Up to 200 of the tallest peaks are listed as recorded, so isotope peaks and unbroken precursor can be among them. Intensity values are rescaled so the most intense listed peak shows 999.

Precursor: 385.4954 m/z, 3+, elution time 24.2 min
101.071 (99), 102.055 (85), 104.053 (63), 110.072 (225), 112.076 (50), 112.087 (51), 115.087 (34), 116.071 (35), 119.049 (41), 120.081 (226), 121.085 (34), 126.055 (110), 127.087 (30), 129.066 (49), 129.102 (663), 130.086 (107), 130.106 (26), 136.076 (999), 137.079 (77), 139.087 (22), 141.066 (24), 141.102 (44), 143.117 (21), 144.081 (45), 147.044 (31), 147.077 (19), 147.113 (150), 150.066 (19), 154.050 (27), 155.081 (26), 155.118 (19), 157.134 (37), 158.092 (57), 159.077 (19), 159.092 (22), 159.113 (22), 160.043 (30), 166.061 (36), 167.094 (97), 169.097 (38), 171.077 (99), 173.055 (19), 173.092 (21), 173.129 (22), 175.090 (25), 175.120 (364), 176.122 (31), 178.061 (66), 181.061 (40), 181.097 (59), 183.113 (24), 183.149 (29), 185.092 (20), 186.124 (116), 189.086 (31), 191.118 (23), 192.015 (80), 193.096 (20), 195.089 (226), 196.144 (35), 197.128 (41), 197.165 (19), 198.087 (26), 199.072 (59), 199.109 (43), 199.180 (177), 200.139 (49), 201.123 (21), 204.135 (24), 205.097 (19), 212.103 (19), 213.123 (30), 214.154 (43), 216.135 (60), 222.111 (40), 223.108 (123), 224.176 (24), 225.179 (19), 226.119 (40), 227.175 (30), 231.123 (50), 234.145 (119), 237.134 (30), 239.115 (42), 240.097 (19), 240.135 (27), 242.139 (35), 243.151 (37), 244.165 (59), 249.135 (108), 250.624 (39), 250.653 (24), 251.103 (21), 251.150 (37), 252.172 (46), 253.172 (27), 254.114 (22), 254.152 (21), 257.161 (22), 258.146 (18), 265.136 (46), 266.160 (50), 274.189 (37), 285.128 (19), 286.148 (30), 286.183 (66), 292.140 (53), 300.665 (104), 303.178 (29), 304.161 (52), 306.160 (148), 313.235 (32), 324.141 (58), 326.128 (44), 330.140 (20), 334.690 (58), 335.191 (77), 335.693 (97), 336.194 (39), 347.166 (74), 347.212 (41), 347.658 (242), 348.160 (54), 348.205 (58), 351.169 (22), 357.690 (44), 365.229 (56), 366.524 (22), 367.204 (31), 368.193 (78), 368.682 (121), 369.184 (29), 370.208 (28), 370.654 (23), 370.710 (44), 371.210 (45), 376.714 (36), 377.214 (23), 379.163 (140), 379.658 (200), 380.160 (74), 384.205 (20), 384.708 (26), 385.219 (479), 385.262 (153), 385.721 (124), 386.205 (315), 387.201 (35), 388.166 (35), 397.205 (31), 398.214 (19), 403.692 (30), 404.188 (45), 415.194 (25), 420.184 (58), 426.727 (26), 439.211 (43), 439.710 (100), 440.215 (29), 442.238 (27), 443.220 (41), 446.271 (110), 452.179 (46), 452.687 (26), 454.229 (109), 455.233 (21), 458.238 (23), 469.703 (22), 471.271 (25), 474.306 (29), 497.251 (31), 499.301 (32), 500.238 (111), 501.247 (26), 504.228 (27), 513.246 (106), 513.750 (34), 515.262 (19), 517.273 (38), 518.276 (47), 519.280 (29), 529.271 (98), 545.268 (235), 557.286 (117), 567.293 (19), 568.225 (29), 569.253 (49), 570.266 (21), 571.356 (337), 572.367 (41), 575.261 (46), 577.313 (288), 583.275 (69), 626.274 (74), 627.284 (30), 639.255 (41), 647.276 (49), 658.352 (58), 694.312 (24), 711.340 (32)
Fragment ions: y1 +R = 175.120 | y2 +M = 306.160 | y3 +H = 443.220 | y3^2+ = 222.111 | y4 +G = 500.238 | y4^2+ = 250.624 | y5 +M[+15.9949] = 647.276 | y5^2+ = 324.141 | y6^2+ +Q = 388.166 | y7^2+ +Y = 469.703 | y1-NH3 = 158.092 | y5-CH4SO = 583.275 | y5-CH4SO^2+ = 292.140 | y6-CH4SO = 711.340 | y6-NH3^2+ = 379.658 | b2-H2O = 199.072 | a1 = 102.055 | a2 = 189.086 | internal GHM = 326.128 | internal SYQ = 379.163 | imm Q = 101.071 | imm M = 104.053 | imm H = 110.072 | imm R-NH3 = 112.087 | imm Y = 136.076 | imm Y M+1 = 137.079 | y1 M+1 = 176.122 | y6-NH3^2+ M+1 = 380.160
First choice: ESYQM[+15.9949]GHMR, high, 99%
Formula: C46H71N15O16S2 | Calculated mass: 1153.4645 Da | Precursor error: -0.1 ppm | Bonds covered: 7 of 8 | Protein match: Disintegrin and metalloproteinase domain-containing protein 10 (Adam10, O35598) | Taxon: Mus musculus | Measured neutral mass: 1153.464 Da | Order not fixed by the main ion series: E1-S2

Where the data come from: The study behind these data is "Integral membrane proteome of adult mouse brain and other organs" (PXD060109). The origin of the sample is Mus musculus. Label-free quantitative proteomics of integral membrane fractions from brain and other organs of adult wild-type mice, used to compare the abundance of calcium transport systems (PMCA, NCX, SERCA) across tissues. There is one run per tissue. Sample details: genotype: wild type; material: kidney; extract: integral membrane fraction (carbonate-extracted); time: adult. Proteolytic enzyme: trypsin.